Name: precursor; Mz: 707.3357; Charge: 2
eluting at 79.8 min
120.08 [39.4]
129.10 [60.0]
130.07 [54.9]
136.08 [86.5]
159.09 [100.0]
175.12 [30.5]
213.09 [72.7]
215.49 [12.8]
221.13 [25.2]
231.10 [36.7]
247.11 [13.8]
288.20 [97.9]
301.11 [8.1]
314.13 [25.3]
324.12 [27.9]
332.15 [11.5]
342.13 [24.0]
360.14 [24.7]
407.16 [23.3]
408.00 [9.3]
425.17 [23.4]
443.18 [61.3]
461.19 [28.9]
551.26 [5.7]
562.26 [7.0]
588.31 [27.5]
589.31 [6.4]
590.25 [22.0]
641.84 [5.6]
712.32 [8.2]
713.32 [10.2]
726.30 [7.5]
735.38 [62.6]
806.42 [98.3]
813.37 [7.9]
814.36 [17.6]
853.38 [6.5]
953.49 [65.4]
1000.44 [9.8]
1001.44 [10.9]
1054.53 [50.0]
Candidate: (ac)-STETFAFNADIR
How sure: near certain, 99%
PTMs: acetylation on the N-terminus
Formula: C62H92N16O22
Calculated mass: 1412.6572 Da
Precursor error: -0.3 ppm
Protein's organism: Plasmodium falciparum
Stretches of unproven order: S1-T2, N8-D10
Annotation: imm F 120.08 | y1 175.12 | b2-H2O 213.09 | b2 231.10 | y2 288.20 | NAD internal 301.11 | a3 332.15 | b3-H2O 342.13 | b3 360.14 | b4-H2O 443.18 | b4 461.19 | y5 588.31 | b5-H2O 590.25 | y6 735.38 | y7 806.42 | y8 953.49 | y9 1054.53

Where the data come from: Source species: Plasmodium falciparum 3D7. Sample details: strain: 3D7. Cleavage enzyme: trypsin. These are HCD spectra acquired on Q Exactive HF-X.